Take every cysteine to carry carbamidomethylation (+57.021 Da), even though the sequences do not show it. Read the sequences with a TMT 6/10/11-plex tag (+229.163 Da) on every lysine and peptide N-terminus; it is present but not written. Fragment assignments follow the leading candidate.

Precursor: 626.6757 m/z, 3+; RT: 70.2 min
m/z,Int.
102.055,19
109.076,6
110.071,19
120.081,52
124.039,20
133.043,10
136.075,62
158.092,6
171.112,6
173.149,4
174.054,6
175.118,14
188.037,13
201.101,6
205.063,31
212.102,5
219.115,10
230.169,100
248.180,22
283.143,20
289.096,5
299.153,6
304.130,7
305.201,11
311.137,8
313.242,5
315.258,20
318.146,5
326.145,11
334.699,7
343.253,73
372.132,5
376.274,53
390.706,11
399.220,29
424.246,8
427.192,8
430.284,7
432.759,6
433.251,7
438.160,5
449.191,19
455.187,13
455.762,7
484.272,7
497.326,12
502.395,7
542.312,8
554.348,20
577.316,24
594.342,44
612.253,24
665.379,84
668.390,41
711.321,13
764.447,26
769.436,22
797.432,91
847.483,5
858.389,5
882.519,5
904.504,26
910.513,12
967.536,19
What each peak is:
- 376.27: y1 +K
- 594.34: y2 +W(diox)
- 665.38: y3 +A
- 764.45: y4 +V
- 343.25: b1 +L
- 497.33: b3 +PG
- 554.35: b4 +G
- 668.39: b5 +N
- 797.43: b6 +E
- 910.51: b7 +I
- 967.54: b8 +G
- 577.32: y2-NH3
- 847.48: y5-CH4SO
- 904.50: y6-CH4SO
- 315.26: a1
- 769.44: a6
- 882.52: a7
- 171.11: internal IG
- 205.06: internal GM(ox)
- 212.10: internal PGG
- 304.13: internal GM(ox)V
- 318.15: internal IGM(ox)
- 326.15: internal PGGN
- 455.19: internal PGGNE
- 102.06: E immonium
- 230.17: whole tag
Suggested sequence: LPGGNEIGM(ox)VAW(diox)K
Reliability: fairly confident, 90%
Mods: oxidation on M9 and dioxidation on W12
Calculated monoisotopic mass: 1877.0123 Da
Mass error: -3.7 ppm
Share of listed intensity explained: 61%
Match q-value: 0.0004
From protein: Acetyl-CoA carboxylase 1 (Acaca, Q5SWU9)
Species: Mus musculus
Order taken from the database: P2-G3

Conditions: The sample is from Mus musculus. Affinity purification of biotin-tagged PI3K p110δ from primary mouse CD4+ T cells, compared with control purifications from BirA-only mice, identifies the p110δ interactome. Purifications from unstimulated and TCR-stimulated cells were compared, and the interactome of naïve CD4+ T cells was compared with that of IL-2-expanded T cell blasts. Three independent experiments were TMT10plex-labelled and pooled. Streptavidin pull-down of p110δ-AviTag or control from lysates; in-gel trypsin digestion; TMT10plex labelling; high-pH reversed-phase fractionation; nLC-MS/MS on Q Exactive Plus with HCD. Sample details: material: CD4+ T cell blasts; extract: streptavidin affinity purification; mixed: p110δ-AviTag vs control pull-down, unstimulated vs TCR-stimulated. Proteins were cut into peptides with trypsin. How were the spectra acquired? On Q Exactive Plus, using HCD.